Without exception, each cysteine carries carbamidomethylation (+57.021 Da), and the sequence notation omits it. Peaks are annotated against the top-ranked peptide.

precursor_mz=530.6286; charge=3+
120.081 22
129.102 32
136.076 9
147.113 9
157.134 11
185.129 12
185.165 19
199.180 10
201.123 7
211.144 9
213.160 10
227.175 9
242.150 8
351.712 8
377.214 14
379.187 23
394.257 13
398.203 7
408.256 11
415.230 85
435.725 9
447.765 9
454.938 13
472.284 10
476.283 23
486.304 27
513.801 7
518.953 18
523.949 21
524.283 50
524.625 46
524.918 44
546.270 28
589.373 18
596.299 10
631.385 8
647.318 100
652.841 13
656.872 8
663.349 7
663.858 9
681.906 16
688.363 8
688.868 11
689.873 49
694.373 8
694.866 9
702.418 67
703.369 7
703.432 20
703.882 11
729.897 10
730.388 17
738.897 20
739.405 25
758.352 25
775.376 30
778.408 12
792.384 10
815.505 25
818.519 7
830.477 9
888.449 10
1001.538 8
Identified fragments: 147.113 y1 +K; 415.230 y4 +PNG; 546.270 y5 +M; 647.318 y6 +T; 775.376 y7 +Q; 738.897 y13^2+; 185.129 b2 +IA; 702.418 b6; 351.712 b6^2+; 815.505 b7 +I; 408.256 b7^2+; 472.284 b8^2+ +Q; 129.102 y1-18; 398.203 y4-17; 758.352 y7-17; 379.187 y7-18^2+; 435.725 y8-18^2+; 694.373 y12-18^2+; 694.866 y12-17^2+; 729.897 y13-18^2+; 730.388 y13-17^2+; 513.801 b9-18^2+; 157.134 a2; 524.625 prec-18^3+; 242.150 int IQ; 120.081 Imm-F; 739.405 y13^2+ iso1
Candidate: IAKIFEIQTMPNGK - firm, 99%
Calculated mass: 1588.8647 Da
Precursor error: -0.5 ppm

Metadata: Recorded for this sample: run type: standard. Fragmented using HCD. Source: synthetic peptides.